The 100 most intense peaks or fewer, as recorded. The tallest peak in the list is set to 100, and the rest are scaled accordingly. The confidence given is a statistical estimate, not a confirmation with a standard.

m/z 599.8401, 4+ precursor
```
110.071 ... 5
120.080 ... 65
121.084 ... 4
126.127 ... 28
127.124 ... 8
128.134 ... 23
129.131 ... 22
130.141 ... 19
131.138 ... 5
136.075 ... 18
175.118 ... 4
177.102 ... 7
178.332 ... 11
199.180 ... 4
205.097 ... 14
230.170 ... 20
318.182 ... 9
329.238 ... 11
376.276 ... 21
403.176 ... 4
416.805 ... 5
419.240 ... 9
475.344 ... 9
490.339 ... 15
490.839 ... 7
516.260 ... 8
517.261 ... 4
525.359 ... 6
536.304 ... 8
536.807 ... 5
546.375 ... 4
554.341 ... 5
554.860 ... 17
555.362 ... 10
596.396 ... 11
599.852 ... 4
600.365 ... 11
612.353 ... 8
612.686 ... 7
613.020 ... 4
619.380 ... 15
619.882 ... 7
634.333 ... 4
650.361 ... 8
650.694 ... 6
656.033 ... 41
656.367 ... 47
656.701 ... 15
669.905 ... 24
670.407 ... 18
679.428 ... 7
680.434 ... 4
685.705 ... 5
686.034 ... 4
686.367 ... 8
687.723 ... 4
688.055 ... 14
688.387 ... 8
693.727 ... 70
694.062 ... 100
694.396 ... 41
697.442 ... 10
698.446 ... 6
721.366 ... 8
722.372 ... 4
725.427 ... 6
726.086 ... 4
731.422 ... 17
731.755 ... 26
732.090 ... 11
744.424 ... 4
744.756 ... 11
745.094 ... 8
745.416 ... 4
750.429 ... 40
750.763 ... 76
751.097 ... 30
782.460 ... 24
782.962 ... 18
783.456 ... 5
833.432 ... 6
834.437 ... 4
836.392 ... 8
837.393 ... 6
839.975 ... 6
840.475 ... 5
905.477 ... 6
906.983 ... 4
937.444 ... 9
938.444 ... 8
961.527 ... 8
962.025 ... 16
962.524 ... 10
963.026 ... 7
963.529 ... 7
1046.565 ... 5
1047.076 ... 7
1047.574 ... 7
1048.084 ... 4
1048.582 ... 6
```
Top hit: FGIIMRDPQTEEFK[TMT6plex]VK[TMT6plex]
Estimated probability: 0.99
Not ruled out: none
Modified residues: a TMT 6/10/11-plex tag on K14 and a TMT 6/10/11-plex tag on K16; Elemental formula: C104[13C]8H180N24[15N]2O29S; Explained intensity: 73%; Bonds covered: 14 of 15; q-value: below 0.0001; Source protein: 17S U2 SnRNP complex component HTATSF1 (HTATSF1, O43719); Species: Homo sapiens; Precursor neutral mass: 2395.331 Da
Assigned peaks: imm(F) at 120.080, imm(F) 13C at 121.084, reporter ion at 126.127, reporter ion at 127.124, reporter ion at 128.134, reporter ion at 129.131, reporter ion at 130.141, reporter ion at 131.138, a2 at 177.102, b2 at 205.097, cleaved tag at 230.170, b3 at 318.182, y1 at 376.276, internal MRD at 403.176, y3^2 at 416.805, y2 at 475.344, y4^2 at 490.339, y4^2 13C at 490.839, internal IMRD at 516.260, internal IMRD 13C at 517.261, y5^2 at 554.860, y5^2 13C at 555.362, y11^3 at 612.353, y11^3 13C at 612.686, y11^3 13C2 at 613.020, y6^2 at 619.380, y6^2 13C at 619.882, y12^3 at 656.033, y12^3 13C at 656.367, y12^3 13C2 at 656.701, y7^2 at 669.905, y7^2 13C at 670.407, y13^3 at 693.727, y13^3 13C at 694.062, y13^3 13C2 at 694.396, y8-NH3^2 at 725.427, y14^3 at 731.422, y14^3 13C at 731.755, y14^3 13C2 at 732.090, y15^3 at 750.429, y15^3 13C at 750.763, y15^3 13C2 at 751.097, y9^2 at 782.460, y9^2 13C at 782.962, b7 at 833.432, b7 13C at 834.437, y10^2 at 839.975, y10^2 13C at 840.475

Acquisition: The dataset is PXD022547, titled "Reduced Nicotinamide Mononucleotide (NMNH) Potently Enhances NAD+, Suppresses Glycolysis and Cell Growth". Sample species: Homo sapiens. Recorded for this sample: material: cultured cells. Proteins were digested with trypsin. Instrument and fragmentation method: Orbitrap Fusion Lumos, HCD.